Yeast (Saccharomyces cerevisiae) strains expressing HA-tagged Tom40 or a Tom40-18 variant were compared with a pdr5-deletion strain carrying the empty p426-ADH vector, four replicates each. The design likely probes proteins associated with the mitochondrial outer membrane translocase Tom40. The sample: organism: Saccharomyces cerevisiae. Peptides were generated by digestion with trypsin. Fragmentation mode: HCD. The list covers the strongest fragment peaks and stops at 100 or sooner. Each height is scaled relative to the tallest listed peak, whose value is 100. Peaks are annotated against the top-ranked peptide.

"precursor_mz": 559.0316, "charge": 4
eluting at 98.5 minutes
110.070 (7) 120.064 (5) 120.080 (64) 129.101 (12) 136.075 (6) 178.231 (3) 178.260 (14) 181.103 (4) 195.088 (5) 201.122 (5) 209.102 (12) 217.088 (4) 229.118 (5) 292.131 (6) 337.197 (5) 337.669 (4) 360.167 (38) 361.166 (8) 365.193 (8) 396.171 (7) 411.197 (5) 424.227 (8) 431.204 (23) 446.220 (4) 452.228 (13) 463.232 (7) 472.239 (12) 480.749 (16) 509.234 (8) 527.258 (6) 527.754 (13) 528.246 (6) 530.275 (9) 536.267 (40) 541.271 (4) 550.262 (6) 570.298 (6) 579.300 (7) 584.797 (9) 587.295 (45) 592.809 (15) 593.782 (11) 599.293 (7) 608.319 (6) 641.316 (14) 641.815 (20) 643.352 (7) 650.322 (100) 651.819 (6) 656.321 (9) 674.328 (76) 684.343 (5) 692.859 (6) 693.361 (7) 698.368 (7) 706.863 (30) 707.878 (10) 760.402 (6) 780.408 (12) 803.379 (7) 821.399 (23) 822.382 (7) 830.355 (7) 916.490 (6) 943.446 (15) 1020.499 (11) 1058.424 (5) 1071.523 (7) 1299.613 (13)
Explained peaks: 360.17 = y3 +HGF | 431.20 = y4 +A | 530.28 = y5 +V | 587.30 = y6 +G | 674.33 = y7 +S | 337.67 = y7 2+ | 821.40 = y8 +F | 411.20 = y8 2+ | 608.32 = b5 | 780.41 = b7 +AT | 472.24 = b8 2+ +Y | 1071.52 = b9 +Q | 536.27 = b9 2+ | 592.81 = b10 2+ +L | 650.32 = b11 2+ +D | 706.86 = b12 2+ +L | 656.32 = y7-H2O | 803.38 = y8-H2O | 463.23 = b8-H2O 2+ | 527.26 = b9-H2O 2+ | 527.75 = b9-NH3 2+ | 641.32 = b11-H2O 2+ | 641.82 = b11-NH3 2+ | 195.09 = HG internal | 209.10 = HA internal | 229.12 = LD internal | 292.13 = YQ internal | 365.19 = GVAH internal | 110.07 = Imm-H | 120.08 = Imm-F | 136.08 = Imm-Y
Likeliest peptide: LKDNHATYQLDLFSGVAHGF (confidence 0.99)
Modifications: none
Theoretical neutral mass: 2232.0964 Da
Precursor mass error: +0.4 ppm
Intensity explained: 69%
Bonds covered: 12 of 19
Measured neutral mass: 2232.097 Da
Peptide ends: one end was not made by the enzyme